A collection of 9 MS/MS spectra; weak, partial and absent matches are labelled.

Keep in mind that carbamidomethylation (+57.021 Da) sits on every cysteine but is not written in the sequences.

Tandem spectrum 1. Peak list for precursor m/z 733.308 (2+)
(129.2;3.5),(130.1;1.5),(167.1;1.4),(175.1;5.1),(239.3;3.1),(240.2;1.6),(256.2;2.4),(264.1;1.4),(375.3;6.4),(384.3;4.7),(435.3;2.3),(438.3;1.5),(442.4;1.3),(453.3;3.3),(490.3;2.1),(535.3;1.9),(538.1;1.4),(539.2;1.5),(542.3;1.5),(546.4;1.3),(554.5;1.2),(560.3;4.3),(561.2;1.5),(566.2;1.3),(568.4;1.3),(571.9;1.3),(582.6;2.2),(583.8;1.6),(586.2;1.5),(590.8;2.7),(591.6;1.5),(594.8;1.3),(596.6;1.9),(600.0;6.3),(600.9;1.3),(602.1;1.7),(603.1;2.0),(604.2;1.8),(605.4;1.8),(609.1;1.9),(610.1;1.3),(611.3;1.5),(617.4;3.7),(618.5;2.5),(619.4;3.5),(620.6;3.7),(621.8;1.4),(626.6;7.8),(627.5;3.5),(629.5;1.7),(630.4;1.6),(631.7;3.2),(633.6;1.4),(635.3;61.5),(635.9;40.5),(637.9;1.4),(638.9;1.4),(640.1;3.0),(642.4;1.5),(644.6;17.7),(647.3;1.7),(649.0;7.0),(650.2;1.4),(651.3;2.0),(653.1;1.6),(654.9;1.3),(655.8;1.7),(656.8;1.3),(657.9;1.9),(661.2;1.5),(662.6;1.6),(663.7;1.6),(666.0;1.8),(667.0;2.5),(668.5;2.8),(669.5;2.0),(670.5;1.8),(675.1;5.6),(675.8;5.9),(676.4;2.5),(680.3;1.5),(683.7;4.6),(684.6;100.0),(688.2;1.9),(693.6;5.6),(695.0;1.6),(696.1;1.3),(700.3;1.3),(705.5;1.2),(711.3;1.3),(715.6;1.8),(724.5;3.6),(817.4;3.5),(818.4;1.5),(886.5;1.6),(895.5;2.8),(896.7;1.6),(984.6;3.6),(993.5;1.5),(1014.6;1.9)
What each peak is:
m/z 175.1: y(1)+
m/z 239.3: b(2)-NH3+
m/z 256.2: b(2)+
m/z 375.3: y(3)+
m/z 384.3: b(3)+
m/z 453.3: b(4)-H3PO4+
m/z 490.3: y(4)+
m/z 619.4: y(5)+
m/z 684.6: parent-H3PO4++
m/z 724.5: parent-H2O++
m/z 817.4: y(7)-H3PO4+
m/z 818.4: y(7)-H3PO4+ 13C
m/z 984.6: y(8)-H3PO4+
Peptide candidates:
1) VRKS[Phospho]ES[Phospho]EDSIR (prob. 99%)

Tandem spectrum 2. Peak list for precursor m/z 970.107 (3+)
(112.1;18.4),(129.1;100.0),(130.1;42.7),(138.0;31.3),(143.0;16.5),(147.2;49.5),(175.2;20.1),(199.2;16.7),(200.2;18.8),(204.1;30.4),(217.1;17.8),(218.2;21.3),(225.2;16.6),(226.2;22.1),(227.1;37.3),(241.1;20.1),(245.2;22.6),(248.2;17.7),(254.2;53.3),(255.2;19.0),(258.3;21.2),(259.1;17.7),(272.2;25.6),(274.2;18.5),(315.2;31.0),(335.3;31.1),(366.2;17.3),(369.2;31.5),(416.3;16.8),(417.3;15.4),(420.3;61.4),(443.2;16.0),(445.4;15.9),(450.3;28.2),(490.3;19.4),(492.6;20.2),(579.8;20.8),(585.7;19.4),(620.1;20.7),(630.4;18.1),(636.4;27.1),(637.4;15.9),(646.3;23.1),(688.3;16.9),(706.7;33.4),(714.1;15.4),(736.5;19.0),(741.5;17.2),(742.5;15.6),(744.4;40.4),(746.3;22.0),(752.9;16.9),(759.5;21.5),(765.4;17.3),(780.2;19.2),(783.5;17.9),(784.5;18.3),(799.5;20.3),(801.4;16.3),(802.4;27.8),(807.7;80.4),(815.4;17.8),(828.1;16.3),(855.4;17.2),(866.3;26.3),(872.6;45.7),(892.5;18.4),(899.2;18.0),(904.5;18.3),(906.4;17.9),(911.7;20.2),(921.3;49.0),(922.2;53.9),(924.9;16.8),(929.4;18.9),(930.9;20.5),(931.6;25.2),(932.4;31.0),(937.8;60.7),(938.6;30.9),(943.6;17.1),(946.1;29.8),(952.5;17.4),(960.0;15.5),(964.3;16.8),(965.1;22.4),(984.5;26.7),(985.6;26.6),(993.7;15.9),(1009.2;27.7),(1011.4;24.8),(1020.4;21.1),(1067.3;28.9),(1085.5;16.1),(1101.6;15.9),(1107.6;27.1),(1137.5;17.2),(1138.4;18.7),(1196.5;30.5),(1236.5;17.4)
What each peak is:
m/z 129.1: a(1)+ or y(1)-H2O+
m/z 147.2: y(1)+
m/z 226.2: a(2)+
m/z 254.2: b(2)+
m/z 335.3: y(3)+
m/z 420.3: b(4)-H3PO4+
m/z 450.3: y(4)+
m/z 490.3: a(4)+
m/z 636.4: y(5)+
m/z 646.3: b(6)-H3PO4+
m/z 744.4: b(6)+
m/z 783.5: y(13)++
m/z 801.4: b(14)++
m/z 828.1: b(15)-H2O++
m/z 937.8: parent-H3PO4+++
m/z 960.0: b(18)-H3PO4++
m/z 964.3: parent-H2O+++
m/z 1009.2: b(18)++
m/z 1107.6: y(9)+
m/z 1196.5: y(21)++
m/z 1236.5: y(10)+
Peptide candidates:
1) RPPS[Phospho]PEPSTKVSEEAESQQQWDTSK (prob. 98%)

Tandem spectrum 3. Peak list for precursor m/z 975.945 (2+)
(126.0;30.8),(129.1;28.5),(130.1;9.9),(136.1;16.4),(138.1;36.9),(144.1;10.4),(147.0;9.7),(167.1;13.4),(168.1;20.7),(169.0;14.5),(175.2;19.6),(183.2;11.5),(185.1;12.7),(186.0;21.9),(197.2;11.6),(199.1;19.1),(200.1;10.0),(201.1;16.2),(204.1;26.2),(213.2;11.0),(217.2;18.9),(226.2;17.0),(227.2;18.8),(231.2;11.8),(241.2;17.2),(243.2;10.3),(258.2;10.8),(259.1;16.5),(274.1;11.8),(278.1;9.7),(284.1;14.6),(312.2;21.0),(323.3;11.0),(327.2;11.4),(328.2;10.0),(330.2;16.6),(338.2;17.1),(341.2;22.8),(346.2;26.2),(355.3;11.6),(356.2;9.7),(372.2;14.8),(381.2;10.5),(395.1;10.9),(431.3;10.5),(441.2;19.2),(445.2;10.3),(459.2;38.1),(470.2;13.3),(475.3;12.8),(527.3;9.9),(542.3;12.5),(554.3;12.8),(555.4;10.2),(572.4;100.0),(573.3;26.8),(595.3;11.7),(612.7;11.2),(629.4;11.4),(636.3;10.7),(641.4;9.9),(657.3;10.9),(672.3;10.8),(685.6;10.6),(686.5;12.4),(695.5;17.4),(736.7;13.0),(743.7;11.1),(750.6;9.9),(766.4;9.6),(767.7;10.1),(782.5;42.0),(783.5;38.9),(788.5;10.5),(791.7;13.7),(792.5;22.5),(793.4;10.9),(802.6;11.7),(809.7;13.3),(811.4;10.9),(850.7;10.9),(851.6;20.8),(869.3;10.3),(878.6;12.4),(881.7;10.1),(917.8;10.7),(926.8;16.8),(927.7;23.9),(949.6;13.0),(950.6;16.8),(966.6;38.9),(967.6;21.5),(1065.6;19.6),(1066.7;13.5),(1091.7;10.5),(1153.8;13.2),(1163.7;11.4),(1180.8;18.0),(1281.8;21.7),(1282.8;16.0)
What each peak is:
m/z 136.1: imm Y
m/z 175.2: y(1)+
m/z 183.2: b(2)-H2O+
m/z 201.1: b(2)+
m/z 312.2: b(3)-H2O+
m/z 330.2: b(3)+
m/z 338.2: y(2)+
m/z 431.3: a(4)+
m/z 441.2: b(4)-H2O+
m/z 459.2: b(4)+
m/z 475.3: y(3)+
m/z 554.3: b(5)-H2O+ or y(4)-H2O+
m/z 572.4: y(4)+ or b(5)+
m/z 782.5: y(6)+
m/z 788.5: b(7)+
m/z 811.4: y(13)++
m/z 851.6: y(7)-H3PO4+
m/z 949.6: y(7)+
m/z 966.6: y(8)-H3PO4+
m/z 967.6: y(8)-H3PO4+ 13C
m/z 1065.6: y(9)-H3PO4+
m/z 1066.7: y(9)-H3PO4+ 13C
Peptide candidates:
1) ISEELTDVDS[Phospho]PLPHYR (prob. 99%)

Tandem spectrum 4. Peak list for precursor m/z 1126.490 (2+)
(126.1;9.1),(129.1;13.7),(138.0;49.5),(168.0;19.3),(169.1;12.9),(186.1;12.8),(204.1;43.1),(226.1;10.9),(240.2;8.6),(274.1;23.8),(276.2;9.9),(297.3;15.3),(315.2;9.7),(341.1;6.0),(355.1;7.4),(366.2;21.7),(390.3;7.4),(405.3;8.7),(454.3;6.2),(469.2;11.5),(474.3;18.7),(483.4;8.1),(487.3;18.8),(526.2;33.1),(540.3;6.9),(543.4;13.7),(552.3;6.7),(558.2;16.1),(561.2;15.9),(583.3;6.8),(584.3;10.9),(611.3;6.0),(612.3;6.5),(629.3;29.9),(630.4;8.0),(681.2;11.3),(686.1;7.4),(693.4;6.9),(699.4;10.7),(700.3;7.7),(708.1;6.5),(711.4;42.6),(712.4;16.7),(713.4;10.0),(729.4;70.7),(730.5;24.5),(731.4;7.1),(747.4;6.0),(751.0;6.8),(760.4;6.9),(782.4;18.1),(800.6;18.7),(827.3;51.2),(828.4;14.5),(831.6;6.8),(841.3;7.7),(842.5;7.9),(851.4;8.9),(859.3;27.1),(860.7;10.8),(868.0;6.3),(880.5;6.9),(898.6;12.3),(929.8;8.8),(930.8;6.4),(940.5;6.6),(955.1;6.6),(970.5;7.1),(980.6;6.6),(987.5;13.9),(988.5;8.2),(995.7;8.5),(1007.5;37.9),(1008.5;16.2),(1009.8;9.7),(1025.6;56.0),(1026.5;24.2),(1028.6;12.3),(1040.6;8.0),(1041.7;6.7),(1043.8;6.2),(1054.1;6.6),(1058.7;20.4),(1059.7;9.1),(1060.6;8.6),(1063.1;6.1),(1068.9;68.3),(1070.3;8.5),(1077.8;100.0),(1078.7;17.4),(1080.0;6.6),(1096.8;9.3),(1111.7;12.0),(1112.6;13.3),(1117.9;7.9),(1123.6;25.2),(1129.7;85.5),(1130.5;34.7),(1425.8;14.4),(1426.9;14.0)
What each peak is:
m/z 129.1: y(1)-H2O+
m/z 186.1: b(2)+
m/z 276.2: y(2)+
m/z 297.3: b(3)-H2O+
m/z 315.2: b(3)+
m/z 355.1: b(4)-NH3+
m/z 405.3: y(3)+
m/z 469.2: b(5)-H2O+
m/z 474.3: y(4)-H3PO4+
m/z 487.3: b(5)+
m/z 540.3: b(6)-H2O+
m/z 558.2: b(6)+
m/z 561.2: y(5)-H3PO4+
m/z 611.3: b(7)-H2O+
m/z 612.3: b(7)-NH3+
m/z 629.3: b(7)+
m/z 630.4: b(7)+ 13C
m/z 729.4: y(7)-H3PO4+
m/z 730.5: b(8)+ or y(6)+
m/z 800.6: y(8)-H3PO4+
m/z 827.3: y(7)+
m/z 828.4: y(7)+ 13C
m/z 831.6: a(9)+
m/z 842.5: b(9)-NH3+
m/z 859.3: b(9)+
m/z 880.5: y(8)-H2O+
m/z 898.6: y(8)+
m/z 970.5: b(10)-NH3+
m/z 987.5: b(10)+
m/z 988.5: b(10)+ 13C
m/z 1025.6: y(10)-H3PO4+
m/z 1040.6: b(11)-H2O+
m/z 1041.7: b(11)-H2O+ 13C
m/z 1058.7: b(11)+
m/z 1059.7: b(11)+ 13C
m/z 1077.8: parent-H3PO4++
m/z 1096.8: y(11)-H3PO4+
m/z 1111.7: b(12)-H2O+
m/z 1112.6: b(12)-NH3+
m/z 1123.6: y(10)+
m/z 1129.7: b(12)+
m/z 1130.5: b(12)+ 13C
m/z 1425.8: b(15)+
m/z 1426.9: b(15)+ 13C
Peptide candidates:
1) KGEGDAATEQAAPQAPASS[Phospho]EEK (prob. 50%)
2) KGEGDAATEQAAPQAPAS[Phospho]SEEK (prob. 50%)
The site of the modification is ambiguous.

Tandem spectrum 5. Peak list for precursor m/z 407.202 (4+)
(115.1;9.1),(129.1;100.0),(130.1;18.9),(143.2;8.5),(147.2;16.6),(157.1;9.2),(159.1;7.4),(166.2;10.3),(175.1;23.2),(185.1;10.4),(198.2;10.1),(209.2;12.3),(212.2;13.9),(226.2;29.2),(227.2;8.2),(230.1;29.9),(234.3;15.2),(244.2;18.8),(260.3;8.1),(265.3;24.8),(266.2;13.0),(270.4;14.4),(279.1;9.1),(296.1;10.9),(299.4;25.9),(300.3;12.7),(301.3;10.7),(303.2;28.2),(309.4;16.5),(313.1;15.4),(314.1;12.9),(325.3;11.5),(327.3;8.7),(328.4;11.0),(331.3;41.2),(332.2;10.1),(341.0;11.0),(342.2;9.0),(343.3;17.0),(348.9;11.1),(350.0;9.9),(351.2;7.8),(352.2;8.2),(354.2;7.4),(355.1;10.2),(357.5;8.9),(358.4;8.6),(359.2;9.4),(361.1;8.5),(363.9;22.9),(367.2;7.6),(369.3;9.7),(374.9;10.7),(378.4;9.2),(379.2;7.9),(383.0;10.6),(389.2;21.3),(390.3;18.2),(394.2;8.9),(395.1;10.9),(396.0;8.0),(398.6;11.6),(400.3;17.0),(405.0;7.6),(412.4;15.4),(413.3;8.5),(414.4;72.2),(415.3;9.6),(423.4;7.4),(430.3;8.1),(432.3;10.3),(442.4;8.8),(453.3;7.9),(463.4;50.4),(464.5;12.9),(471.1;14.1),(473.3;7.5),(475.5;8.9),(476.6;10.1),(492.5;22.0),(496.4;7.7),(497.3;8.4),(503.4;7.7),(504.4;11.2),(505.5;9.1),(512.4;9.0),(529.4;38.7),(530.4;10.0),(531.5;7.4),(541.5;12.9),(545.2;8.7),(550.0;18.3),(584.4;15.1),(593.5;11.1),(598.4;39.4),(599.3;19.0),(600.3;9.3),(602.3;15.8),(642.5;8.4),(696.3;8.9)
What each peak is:
m/z 129.1: b(2)+
m/z 147.2: y(1)+
m/z 212.2: b(3)-H2O+
m/z 230.1: b(3)+
m/z 244.2: y(2)-H2O+
m/z 325.3: b(4)-H2O+
m/z 343.3: b(4)+
m/z 405.0: y(11)+++
m/z 414.4: b(5)+
m/z 432.3: y(4)+
m/z 453.3: b(9)-H2O++
m/z 503.4: y(5)+
m/z 642.5: y(12)++
Peptide candidates:
1) GATLARS[Phospho]GESLAIGDK (prob. 85%)
2) GATLARSGES[Phospho]LAIGDK (prob. 10%)
The site of the modification is ambiguous.

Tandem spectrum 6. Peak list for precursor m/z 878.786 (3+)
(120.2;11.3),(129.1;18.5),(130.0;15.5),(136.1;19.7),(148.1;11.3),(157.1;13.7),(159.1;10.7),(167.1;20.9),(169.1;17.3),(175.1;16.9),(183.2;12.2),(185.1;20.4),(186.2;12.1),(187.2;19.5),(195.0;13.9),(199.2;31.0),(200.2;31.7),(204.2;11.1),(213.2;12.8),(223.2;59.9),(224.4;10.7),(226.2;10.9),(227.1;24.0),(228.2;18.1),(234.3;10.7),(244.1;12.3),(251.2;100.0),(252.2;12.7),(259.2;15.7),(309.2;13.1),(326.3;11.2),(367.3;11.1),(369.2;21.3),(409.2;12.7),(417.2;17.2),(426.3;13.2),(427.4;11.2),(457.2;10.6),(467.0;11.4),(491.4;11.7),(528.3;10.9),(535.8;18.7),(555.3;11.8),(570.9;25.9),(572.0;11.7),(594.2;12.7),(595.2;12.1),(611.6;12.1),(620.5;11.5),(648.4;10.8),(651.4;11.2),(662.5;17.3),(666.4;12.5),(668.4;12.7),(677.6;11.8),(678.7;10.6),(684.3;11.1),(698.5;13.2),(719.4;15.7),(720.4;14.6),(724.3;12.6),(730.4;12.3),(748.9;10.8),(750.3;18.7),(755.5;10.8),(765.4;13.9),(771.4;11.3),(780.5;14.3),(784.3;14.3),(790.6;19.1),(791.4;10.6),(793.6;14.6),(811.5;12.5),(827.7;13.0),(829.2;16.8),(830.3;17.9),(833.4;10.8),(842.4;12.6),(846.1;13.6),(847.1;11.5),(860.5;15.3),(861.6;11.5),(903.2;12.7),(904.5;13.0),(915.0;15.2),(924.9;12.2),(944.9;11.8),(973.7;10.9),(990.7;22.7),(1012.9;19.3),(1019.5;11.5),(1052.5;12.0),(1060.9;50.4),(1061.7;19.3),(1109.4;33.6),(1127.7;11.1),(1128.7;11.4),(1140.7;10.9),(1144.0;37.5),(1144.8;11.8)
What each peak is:
m/z 223.2: a(2)+
m/z 251.2: b(2)+
m/z 369.2: y(3)+
m/z 662.5: y(6)+
m/z 719.4: y(7)+
m/z 790.6: y(8)+
m/z 791.4: y(8)+ 13C
m/z 973.7: y(10)-NH3+
m/z 990.7: y(10)+
m/z 1060.9: y(20)++
m/z 1127.7: y(11)+
m/z 1144.0: y(21)++ or y(22)-H3PO4++
Peptide candidates:
1) HLPS[Phospho]PPLTQEVDLHSIAGPPVPPR (prob. 98%)

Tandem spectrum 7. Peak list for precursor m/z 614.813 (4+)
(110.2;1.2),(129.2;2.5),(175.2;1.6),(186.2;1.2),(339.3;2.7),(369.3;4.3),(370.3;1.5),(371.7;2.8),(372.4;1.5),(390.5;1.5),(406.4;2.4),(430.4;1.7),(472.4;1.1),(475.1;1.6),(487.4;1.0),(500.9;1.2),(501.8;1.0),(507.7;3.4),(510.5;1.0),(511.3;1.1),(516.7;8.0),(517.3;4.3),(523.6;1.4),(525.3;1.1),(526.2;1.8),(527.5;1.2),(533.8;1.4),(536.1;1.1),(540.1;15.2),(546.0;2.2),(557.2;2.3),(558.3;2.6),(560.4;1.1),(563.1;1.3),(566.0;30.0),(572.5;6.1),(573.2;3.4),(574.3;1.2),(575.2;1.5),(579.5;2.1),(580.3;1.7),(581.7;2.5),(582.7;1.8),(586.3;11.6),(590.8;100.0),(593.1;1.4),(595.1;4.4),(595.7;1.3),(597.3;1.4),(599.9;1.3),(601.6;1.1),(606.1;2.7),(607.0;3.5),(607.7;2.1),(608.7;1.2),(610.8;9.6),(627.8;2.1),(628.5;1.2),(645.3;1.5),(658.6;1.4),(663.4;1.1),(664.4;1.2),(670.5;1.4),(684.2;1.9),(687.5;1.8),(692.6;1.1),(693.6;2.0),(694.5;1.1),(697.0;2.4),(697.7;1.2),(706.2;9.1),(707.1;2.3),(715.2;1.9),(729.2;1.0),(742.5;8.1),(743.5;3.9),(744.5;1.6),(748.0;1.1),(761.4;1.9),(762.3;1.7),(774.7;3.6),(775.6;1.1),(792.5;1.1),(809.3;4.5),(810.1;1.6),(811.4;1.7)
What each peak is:
m/z 371.7: y(7)++
m/z 406.4: y(8)-H3PO4++
m/z 516.7: b(15)+++
m/z 540.1: b(16)-H3PO4+++ or y(5)-H2O+
m/z 558.3: y(5)+
m/z 590.8: parent-H3PO4++++
m/z 607.0: b(12)++
m/z 610.8: parent-H2O++++
m/z 706.2: b(14)++
m/z 742.5: y(7)+ or y(14)++
m/z 774.7: b(15)++
m/z 809.3: b(16)-H3PO4++
Peptide candidates:
1) AQGIRPRPPPAAPTHS[Phospho]PSQSPAR (prob. 95%)

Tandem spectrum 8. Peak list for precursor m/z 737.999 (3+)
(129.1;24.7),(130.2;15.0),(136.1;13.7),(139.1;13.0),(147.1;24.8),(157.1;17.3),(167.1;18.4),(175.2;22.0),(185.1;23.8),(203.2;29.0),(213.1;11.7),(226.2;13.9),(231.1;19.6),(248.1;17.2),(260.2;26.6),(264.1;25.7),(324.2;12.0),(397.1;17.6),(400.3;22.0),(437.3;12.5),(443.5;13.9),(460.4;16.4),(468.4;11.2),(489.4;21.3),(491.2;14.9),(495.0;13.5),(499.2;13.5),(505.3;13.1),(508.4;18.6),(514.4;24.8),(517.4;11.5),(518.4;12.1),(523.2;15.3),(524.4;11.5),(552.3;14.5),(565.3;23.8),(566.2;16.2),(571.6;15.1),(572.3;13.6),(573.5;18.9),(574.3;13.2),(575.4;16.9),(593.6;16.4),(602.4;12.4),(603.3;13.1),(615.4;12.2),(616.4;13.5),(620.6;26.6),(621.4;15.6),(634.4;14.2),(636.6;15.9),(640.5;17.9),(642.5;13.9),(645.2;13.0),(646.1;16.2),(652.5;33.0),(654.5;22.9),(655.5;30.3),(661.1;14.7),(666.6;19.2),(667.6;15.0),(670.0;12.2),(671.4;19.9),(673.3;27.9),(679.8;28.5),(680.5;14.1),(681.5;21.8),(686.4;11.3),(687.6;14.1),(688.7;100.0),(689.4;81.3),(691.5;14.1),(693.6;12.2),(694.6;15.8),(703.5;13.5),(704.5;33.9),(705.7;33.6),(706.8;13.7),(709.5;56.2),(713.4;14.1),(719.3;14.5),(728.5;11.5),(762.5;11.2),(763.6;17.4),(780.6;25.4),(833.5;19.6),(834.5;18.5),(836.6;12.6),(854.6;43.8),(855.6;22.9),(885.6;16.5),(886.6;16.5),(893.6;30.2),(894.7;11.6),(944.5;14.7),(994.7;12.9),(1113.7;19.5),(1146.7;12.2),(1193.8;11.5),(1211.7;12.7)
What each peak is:
m/z 129.1: y(1)-H2O+
m/z 147.1: y(1)+
m/z 226.2: b(2)-H3PO4+
m/z 260.2: y(2)+
m/z 324.2: b(2)+
m/z 397.1: y(3)+
m/z 460.4: b(8)-H3PO4++
m/z 468.4: y(4)+
m/z 491.2: b(4)-NH3+
m/z 517.4: b(9)-H3PO4++
m/z 565.3: y(5)+
m/z 652.5: y(6)+
m/z 655.5: y(12)++
m/z 689.4: b(18)+++
m/z 780.6: y(7)+
m/z 893.6: y(8)+
m/z 894.7: y(8)+ 13C
m/z 994.7: y(9)+
Peptide candidates:
1) S[Phospho]RPSS[Phospho]DLNNSTLQSPAHLK (prob. 60%)
2) S[Phospho]RPS[Phospho]SDLNNSTLQSPAHLK (prob. 35%)
The site of the modification is ambiguous.

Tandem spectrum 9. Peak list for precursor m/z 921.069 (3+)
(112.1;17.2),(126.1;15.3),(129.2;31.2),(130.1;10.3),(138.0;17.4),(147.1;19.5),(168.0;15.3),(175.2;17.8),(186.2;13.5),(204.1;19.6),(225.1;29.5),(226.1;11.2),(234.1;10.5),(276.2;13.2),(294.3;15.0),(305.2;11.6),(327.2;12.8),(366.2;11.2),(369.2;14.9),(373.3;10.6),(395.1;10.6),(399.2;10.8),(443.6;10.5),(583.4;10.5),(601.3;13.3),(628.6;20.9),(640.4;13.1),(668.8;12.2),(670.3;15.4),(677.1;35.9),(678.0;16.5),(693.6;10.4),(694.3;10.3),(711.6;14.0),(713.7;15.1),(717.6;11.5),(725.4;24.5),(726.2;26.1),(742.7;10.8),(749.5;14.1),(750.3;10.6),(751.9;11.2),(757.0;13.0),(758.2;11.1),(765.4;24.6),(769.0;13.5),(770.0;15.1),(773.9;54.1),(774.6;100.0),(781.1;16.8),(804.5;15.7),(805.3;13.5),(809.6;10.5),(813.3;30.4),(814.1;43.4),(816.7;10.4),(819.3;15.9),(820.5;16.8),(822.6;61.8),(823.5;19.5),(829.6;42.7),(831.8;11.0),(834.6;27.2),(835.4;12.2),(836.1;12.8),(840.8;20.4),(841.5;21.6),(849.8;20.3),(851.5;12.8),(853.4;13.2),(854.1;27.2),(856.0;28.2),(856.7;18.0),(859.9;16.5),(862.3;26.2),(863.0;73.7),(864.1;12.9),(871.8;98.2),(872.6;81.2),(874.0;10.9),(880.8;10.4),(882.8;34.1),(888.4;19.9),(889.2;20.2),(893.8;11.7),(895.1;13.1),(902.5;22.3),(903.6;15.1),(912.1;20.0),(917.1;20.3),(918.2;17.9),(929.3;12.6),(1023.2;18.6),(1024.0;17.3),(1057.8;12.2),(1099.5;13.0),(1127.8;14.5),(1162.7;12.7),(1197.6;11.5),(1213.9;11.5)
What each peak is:
m/z 175.2: y(1)+
m/z 225.1: b(4)++
m/z 399.2: y(3)+
m/z 583.4: y(5)+
m/z 677.1: y(12)++
m/z 725.4: y(13)++
m/z 773.9: y(14)++
m/z 809.6: y(15)++
m/z 814.1: b(7)+
m/z 863.0: b(24)+++
m/z 917.1: y(17)++
m/z 929.3: b(8)+
m/z 1023.2: y(19)++
Peptide candidates:
1) S[Phospho]HSGTS[Phospho]PDNTAPPPPPPRPQPSHSR (prob. 55%)
2) SHS[Phospho]GTS[Phospho]PDNTAPPPPPPRPQPSHSR (prob. 20%)
3) S[Phospho]HSGT[Phospho]SPDNTAPPPPPPRPQPSHSR (prob. 5%)
4) SHSGT[Phospho]S[Phospho]PDNTAPPPPPPRPQPSHSR (prob. 5%)
The site of the modification is ambiguous.

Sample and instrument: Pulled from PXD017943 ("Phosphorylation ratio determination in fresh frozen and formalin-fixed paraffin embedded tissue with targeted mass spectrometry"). Organism(s): Homo sapiens. Acquisition instrument: Orbitrap Fusion Lumos. Low-resolution MS/MS; allow 0.5 m/z on fragment masses.